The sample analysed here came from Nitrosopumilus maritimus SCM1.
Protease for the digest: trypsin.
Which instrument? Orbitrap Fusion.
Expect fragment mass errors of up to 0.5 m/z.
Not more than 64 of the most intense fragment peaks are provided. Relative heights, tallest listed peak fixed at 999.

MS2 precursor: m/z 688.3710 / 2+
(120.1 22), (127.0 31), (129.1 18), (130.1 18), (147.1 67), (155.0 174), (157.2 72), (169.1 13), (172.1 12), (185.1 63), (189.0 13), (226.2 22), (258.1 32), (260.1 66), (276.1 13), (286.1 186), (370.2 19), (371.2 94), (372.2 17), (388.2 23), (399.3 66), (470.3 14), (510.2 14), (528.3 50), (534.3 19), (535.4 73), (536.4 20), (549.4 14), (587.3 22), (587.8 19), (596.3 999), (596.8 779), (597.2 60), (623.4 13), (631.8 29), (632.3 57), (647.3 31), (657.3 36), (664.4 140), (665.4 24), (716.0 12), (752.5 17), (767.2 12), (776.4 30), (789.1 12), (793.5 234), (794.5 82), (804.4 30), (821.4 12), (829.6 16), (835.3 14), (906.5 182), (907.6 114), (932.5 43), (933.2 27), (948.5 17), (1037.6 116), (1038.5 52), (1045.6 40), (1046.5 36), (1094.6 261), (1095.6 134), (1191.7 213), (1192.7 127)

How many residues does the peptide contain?
Length: 12 residues.

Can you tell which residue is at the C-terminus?
K, lysine.

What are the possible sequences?
IAPGMLEEFQIK
How sure: confident

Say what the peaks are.
- 147.1: y1+ +K
- 260.1: y2+ +I
- 388.2: y3+ +Q
- 535.4: y4+ +F
- 664.4: y5+ +E
- 793.5: y6+ +E
- 906.5: y7+ +L
- 1037.6: y8+ +M
- 1094.6: y9+ +G
- 1191.7: y10+ +P
- 596.3: y10++
- 631.8: y11++ +A
- 185.1: b2+ +IA
- 470.3: b5+ +PGM
- 371.2: y3-NH3+
- 647.3: y5-NH3+
- 776.4: y6-NH3+
- 587.3: y10-H2O++
- 157.2: a2+
- 120.1: immonium F
- 372.2: y3-NH3+ iso1
- 536.4: y4+ iso1
- 665.4: y5+ iso1
- 794.5: y6+ iso1
- 907.6: y7+ iso1
- 1038.5: y8+ iso1
- 1095.6: y9+ iso1
- 1192.7: y10+ iso1

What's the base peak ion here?
The peak at m/z 596.3 is y10++: the last 10 residues (PGMLEEFQIK), charge 2+.